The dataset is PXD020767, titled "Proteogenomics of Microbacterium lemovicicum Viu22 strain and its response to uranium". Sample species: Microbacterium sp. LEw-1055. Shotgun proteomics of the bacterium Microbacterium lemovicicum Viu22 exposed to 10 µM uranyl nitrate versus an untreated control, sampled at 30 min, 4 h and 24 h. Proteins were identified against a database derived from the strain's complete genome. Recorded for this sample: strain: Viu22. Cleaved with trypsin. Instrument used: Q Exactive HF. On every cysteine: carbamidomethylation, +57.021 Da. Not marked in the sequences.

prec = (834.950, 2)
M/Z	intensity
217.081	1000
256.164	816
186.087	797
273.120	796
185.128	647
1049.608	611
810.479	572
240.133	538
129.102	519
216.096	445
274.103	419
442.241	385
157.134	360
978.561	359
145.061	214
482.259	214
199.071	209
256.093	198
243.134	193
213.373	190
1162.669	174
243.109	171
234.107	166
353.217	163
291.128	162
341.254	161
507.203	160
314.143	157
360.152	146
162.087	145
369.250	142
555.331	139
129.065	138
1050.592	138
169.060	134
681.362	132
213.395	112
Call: LAALKGGQAPAAIESGQS
Confidence: high, 99%
Mods: none
Molecular formula: C71H121N21O25
Theoretical neutral mass: 1667.8842 Da
Intensity explained: 78%
Bond coverage: 9 of 17
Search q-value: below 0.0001
Interpreted peaks: 234.107: y(2), 291.128: y(3), 507.203: y(5), 185.128: b(2), 256.164: b(3), 369.250: b(4), 810.479: b(9), 978.561: b(11), 1049.608: b(12), 216.096: y(2)-H2O, 217.081: y(2)-NH3, 273.120: y(3)-H2O, 274.103: y(3)-NH3, 360.152: y(4)-H2O, 157.134: a(2), 341.254: a(4), 145.061: internal SG, 186.087: internal GQ, 240.133: internal APA, 243.109: internal GGQ, 243.134: internal IE, 314.143: internal GGQA, 353.217: internal PAAI, 482.259: internal PAAIE